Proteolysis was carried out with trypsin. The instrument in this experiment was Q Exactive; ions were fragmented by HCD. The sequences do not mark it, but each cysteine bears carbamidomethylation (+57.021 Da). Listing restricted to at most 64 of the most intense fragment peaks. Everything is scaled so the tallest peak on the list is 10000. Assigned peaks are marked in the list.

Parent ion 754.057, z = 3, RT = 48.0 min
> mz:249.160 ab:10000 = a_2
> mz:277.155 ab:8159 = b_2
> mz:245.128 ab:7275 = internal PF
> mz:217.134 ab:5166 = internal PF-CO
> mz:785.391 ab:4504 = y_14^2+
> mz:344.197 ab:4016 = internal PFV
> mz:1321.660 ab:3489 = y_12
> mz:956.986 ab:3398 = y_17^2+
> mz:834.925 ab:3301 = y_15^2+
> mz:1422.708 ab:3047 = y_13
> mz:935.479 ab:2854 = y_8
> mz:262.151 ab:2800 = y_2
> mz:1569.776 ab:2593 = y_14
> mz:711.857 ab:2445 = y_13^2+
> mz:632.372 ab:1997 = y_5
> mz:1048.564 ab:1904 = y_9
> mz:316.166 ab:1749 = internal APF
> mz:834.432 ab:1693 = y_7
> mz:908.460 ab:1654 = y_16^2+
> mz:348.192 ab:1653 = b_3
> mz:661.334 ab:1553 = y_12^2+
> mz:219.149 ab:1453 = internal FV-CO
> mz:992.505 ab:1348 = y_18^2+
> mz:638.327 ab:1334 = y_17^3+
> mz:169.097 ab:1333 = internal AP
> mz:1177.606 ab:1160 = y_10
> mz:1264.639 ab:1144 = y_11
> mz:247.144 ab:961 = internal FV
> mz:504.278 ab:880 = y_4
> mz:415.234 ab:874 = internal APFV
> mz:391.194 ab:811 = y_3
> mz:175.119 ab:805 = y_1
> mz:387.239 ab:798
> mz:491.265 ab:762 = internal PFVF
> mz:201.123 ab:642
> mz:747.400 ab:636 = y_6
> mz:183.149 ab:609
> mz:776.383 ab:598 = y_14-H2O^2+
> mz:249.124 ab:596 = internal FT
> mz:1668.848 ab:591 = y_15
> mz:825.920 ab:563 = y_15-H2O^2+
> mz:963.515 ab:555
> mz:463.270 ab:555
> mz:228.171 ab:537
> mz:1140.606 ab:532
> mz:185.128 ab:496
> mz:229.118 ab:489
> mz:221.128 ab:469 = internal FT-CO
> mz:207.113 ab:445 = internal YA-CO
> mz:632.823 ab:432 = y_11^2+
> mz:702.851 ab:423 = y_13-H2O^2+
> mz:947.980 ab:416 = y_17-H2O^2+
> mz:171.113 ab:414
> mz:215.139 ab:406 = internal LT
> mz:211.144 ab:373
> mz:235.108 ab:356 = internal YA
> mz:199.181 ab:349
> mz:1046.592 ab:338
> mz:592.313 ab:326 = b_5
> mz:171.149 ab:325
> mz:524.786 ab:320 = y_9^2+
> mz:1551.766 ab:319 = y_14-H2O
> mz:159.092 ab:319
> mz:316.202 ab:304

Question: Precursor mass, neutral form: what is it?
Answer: By the relation M = (m/z − 1.00728) × 3, M is 2259.149 Da.

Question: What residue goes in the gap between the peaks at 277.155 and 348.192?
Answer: A difference of 71.037 is observed; it matches alanine (A), residue mass 71.037.

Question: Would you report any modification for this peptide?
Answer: No.

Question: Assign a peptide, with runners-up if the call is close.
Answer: IYAPFVFTGSELTSDKLESR
Assignment confidence: 99%